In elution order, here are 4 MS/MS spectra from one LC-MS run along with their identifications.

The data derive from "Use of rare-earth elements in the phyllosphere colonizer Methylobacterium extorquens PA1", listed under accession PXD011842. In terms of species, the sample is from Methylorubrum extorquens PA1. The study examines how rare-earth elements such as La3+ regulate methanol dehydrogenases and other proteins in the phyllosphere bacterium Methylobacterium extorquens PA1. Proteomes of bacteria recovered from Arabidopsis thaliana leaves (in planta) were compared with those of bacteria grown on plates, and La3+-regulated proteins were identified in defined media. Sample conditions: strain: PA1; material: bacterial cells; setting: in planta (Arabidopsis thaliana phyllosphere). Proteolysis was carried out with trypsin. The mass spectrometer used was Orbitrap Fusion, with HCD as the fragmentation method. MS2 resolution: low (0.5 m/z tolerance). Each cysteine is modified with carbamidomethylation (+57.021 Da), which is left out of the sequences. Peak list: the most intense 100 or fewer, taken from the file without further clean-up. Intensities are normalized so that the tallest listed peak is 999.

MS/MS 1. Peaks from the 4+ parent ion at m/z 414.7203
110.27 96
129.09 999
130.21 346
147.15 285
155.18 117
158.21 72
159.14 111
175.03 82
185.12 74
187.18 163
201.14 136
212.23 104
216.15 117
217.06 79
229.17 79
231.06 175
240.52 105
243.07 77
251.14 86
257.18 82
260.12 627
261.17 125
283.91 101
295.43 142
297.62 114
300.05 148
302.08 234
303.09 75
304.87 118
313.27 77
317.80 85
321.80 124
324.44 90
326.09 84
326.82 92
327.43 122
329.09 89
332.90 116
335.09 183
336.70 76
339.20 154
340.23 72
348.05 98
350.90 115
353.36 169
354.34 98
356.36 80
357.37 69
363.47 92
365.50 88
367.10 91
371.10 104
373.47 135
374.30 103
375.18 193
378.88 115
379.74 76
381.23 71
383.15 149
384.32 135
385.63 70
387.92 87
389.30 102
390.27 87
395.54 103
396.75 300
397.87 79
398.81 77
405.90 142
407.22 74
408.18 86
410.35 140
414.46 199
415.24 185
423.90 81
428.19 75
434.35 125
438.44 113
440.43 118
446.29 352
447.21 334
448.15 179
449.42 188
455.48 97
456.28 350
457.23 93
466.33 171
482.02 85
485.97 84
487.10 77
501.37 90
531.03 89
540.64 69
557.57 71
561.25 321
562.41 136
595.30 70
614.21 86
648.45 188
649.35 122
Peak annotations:
147.15,y1
260.12,y2
375.18,y3
446.29,y4
561.25,y5
648.45,y6
373.47,y7(2+)
423.90,y8(2+)
216.15,b2
353.36,b3
466.33,b4
405.90,b7(2+)
456.28,b8(2+)
129.09,y1-H2O
562.41,y5 M+1
Peptide call: SKHLKTDTPSDADLK
Probability correct: 99%
Other contenders: none in contention

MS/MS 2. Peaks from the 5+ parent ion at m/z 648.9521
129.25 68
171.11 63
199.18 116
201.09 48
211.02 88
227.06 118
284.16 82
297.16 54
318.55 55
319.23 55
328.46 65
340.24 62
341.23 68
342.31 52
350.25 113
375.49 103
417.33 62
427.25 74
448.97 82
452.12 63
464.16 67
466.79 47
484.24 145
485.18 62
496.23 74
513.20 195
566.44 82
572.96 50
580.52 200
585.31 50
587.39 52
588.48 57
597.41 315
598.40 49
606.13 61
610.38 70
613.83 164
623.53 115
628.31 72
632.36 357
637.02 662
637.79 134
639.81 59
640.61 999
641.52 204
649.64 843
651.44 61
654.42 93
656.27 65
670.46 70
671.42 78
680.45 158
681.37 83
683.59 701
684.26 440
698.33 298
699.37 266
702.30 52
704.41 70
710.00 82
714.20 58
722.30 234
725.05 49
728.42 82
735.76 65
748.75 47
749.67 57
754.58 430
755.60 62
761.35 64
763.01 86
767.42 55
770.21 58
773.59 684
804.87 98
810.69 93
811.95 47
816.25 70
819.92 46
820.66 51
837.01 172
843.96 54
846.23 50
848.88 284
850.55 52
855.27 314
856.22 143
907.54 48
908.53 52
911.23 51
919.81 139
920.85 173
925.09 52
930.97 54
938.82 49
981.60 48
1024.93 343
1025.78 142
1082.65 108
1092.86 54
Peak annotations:
587.39,y5
640.61,y12(2+)
855.27,y16(2+)
919.81,y17(2+)
1024.93,y19(2+)
683.59,y19(3+)
754.58,y21(3+)
773.59,y22(3+)
848.88,y24(3+)
484.24,b4
698.33,b6
810.69,b15(2+)
680.45,b6-H2O
341.23,a3
597.41,b5 or b11(2+)
485.18,b4 M+1
681.37,b6-H2O M+1
Peptide call: DRPDLTPEGPDPLESTIKPTAAPVRPITTR
Probability correct: 99%
Other contenders: none in contention

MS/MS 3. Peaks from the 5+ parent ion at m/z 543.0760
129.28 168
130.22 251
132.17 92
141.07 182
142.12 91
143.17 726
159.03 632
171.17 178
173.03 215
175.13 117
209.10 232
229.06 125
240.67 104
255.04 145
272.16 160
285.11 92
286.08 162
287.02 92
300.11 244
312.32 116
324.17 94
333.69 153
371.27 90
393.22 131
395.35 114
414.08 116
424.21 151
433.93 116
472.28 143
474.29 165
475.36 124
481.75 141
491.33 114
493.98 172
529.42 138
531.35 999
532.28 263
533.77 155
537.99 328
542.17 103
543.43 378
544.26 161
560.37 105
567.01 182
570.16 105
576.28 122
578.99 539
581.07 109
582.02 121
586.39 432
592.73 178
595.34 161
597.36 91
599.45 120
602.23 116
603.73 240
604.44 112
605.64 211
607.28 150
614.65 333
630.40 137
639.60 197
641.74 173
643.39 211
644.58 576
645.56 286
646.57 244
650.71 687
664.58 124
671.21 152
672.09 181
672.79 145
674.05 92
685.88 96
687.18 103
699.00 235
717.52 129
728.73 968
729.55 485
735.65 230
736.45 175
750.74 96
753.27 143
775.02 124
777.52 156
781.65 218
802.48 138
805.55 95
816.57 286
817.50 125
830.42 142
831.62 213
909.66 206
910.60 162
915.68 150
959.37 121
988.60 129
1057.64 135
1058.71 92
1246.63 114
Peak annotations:
175.13,y1
474.29,y3
531.35,y4
644.58,y5
830.42,y6
816.57,y13(2+)
909.66,y14(2+)
959.37,y15(2+)
300.11,b2
371.27,b3
312.32,b5(2+)
272.16,a2
159.03,immonium W
532.28,y4 M+1
645.56,y5 M+1
Peptide call: LWAHDATVWTGRDEDKWLGWLR
Probability correct: 99%
Other contenders: none in contention

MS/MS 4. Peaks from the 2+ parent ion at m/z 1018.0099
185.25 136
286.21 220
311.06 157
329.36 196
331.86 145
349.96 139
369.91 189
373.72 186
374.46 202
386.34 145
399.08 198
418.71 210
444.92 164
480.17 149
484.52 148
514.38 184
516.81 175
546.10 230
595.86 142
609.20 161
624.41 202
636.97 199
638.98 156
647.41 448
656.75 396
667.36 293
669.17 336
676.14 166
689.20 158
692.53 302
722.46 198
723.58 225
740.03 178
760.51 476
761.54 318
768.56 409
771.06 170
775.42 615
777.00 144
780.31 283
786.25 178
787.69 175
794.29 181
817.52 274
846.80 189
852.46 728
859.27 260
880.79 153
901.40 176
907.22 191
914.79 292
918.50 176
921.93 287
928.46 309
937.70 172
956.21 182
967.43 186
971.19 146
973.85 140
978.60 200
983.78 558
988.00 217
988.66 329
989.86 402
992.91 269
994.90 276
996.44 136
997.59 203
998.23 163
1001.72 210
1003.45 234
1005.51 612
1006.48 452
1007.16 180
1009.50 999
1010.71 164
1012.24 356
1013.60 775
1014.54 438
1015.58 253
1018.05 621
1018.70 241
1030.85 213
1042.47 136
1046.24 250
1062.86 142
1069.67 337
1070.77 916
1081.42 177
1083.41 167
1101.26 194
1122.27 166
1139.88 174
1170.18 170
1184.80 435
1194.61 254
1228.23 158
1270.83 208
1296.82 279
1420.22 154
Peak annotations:
374.46,y4
647.41,y7
760.51,y8
1069.67,y11
1296.82,y13
852.46,b7
Peptide call: DM(ox)SM(ox)LEINPLVLTGDGGLK
Probability correct: 90%
Other contenders: none in contention